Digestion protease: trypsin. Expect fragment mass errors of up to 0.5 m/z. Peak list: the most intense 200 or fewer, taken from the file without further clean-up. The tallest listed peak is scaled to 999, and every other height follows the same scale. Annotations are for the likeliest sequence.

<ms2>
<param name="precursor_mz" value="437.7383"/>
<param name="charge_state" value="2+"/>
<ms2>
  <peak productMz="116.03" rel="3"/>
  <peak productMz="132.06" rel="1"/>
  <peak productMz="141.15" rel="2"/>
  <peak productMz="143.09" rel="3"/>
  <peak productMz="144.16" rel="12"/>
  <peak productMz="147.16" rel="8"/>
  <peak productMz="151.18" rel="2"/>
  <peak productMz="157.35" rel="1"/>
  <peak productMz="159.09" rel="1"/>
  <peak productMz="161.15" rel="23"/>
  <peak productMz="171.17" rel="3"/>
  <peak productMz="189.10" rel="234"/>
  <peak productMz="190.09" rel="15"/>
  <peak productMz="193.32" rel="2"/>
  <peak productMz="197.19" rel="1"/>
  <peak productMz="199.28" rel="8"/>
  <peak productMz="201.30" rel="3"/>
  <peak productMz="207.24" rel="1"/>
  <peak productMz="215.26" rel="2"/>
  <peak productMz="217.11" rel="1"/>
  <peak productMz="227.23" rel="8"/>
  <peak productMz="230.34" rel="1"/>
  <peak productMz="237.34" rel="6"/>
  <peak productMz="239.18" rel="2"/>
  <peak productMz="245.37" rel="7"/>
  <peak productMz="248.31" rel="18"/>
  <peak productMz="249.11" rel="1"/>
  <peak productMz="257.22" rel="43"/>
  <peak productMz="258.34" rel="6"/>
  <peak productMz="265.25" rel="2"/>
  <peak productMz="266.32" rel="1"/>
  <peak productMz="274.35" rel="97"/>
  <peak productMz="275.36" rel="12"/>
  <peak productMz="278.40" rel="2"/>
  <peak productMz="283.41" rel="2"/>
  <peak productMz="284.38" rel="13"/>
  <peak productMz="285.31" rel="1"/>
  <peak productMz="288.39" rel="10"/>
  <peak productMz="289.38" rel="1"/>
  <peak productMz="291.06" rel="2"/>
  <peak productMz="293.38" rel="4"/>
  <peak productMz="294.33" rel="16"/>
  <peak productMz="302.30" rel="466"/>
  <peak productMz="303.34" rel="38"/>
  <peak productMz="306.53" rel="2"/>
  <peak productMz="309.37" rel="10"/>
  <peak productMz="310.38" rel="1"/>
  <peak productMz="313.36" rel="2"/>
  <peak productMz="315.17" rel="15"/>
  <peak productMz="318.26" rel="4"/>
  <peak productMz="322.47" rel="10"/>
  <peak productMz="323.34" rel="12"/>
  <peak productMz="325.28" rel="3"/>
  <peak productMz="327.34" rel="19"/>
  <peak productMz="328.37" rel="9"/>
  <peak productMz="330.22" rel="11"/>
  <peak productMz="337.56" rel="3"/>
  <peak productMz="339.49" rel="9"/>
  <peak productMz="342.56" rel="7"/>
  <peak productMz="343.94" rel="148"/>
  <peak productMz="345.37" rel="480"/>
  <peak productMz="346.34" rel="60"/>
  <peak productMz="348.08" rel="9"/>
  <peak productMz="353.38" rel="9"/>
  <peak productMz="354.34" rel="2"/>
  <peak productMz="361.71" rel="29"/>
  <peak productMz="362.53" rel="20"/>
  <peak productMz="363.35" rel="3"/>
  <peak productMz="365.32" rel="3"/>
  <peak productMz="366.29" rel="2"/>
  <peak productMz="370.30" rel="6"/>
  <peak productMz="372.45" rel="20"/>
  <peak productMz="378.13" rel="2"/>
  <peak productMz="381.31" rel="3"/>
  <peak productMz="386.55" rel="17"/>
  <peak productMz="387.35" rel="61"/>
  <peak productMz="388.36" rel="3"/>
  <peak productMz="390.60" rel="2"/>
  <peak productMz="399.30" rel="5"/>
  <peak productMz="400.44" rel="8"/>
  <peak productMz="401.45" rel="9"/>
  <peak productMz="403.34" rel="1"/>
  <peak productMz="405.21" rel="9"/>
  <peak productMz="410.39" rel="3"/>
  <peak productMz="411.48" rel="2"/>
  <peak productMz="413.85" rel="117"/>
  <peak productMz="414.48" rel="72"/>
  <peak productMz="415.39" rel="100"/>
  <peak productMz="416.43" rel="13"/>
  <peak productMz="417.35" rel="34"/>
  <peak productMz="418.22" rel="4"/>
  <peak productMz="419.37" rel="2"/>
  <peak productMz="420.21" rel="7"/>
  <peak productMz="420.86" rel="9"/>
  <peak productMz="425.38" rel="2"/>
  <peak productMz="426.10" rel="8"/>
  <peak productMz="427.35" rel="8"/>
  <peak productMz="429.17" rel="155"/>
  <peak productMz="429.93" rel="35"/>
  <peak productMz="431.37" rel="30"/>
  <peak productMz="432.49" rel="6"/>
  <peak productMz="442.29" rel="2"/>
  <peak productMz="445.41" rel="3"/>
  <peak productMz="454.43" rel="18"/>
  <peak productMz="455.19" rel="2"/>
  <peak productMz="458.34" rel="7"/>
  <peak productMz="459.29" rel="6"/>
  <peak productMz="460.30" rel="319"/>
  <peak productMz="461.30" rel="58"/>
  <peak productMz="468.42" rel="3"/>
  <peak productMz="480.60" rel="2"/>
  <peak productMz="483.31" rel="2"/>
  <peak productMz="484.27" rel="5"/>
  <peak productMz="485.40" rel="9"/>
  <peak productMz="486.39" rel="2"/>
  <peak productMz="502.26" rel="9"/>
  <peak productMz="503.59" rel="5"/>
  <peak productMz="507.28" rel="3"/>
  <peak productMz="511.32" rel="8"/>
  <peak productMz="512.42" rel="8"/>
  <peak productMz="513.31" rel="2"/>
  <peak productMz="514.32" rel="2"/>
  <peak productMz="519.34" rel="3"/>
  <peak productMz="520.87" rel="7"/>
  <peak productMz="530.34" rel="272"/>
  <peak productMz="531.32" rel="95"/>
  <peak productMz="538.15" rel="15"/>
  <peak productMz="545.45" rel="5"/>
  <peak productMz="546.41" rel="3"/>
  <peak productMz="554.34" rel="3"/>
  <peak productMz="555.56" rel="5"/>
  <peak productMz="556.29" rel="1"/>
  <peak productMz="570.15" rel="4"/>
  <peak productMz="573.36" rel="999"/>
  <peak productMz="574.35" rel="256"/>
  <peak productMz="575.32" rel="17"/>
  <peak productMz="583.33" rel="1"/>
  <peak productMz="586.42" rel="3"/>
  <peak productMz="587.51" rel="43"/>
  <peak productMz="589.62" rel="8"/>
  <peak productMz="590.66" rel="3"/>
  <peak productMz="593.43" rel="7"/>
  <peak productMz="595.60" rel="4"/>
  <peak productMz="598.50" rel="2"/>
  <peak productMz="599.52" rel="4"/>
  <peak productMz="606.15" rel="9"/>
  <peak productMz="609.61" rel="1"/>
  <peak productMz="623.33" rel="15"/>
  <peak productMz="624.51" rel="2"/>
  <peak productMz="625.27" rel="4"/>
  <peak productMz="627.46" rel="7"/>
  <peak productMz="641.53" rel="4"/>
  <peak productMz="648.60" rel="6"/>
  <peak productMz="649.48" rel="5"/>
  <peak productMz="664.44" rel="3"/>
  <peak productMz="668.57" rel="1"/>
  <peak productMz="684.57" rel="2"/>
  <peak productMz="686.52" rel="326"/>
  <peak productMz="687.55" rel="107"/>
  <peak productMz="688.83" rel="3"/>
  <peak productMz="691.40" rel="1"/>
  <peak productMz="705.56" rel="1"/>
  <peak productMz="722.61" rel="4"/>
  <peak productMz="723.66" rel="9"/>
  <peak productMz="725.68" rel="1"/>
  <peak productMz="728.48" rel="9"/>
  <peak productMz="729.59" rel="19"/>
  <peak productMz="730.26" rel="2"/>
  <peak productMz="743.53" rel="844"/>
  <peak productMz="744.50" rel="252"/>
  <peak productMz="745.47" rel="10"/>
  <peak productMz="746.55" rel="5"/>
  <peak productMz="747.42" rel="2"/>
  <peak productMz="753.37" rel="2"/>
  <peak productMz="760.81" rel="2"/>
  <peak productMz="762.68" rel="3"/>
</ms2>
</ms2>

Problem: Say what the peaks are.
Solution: y3 +PTK 345.37, y4 +D 460.30, y5 +L 573.36, y6 +I 686.52, y6²⁺ 343.94, y7 +G 743.53, y7²⁺ 372.45, b2 +MG 189.10, b3 +I 302.30, b4 +L 415.39, b5 +D 530.34, a2 161.15, a3 274.35, a4 387.35, parent-H2O²⁺ 429.17, b4+i 416.43, y4+i 461.30, b5+i 531.32, y5+i 574.35, y6+i 687.55, y7+i 744.50

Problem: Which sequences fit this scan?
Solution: MGILDPTK 99%